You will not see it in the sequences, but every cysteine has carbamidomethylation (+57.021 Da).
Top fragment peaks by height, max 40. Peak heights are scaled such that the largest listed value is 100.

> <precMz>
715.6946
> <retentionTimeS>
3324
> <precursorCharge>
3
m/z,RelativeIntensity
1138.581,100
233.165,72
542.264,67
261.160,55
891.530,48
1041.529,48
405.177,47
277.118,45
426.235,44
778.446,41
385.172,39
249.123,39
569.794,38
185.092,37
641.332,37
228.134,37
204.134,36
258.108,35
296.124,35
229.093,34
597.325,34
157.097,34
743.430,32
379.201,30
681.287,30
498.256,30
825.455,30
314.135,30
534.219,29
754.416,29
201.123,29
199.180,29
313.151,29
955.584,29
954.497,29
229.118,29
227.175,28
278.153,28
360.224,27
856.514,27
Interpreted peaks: 278.153 [y2 +MK], 379.201 [y3 +T], 542.264 [y4 +Y], 641.332 [y5 +V], 754.416 [y6 +L], 825.455 [y7 +A], 954.497 [y8 +E], 1041.529 [y9 +S], 1138.581 [y10 +P], 569.794 [y10 2+], 277.118 [b2 +FE], 405.177 [b3 +Q], 534.219 [b4 +E], 681.287 [b5 +F], 249.123 [a2], 157.097 [PS-CO internal], 185.092 [PS internal], 228.134 [LN internal], 233.165 [FL-CO internal], 258.108 [EQ internal], 261.160 [FL internal], 296.124 [PSE-H2O internal], 314.135 [PSE internal], 385.172 [PSEA internal], 498.256 [PSEAL internal], 597.325 [PSEALV internal]
Peptide matches:
1. FEQEFLNVPSEALVYTMK (90%)
Modified residues: none
Calculated mass: 2144.0500 Da
Bond coverage: 13 of 17
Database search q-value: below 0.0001
Protein: Glycine--tRNA ligase beta subunit (glyS, B6EGT3)
Protein positions: 264-281
Taxon: Aliivibrio salmonicida
Measured neutral mass: 2144.062 Da
Probable co-eluting peptide: IPTNIITGFLGVGK [z=2] - 204.134 [y2], 360.224 [y4], 426.235 [b4], 778.446 [y8], 891.530 [y9]

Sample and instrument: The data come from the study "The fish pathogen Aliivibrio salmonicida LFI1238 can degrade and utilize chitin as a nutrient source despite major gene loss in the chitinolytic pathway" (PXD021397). The sample derives from Aliivibrio salmonicida LFI1238. Proteins were subjected to digestion with trypsin. Tandem mass spectra were obtained on Q Exactive by means of HCD fragmentation.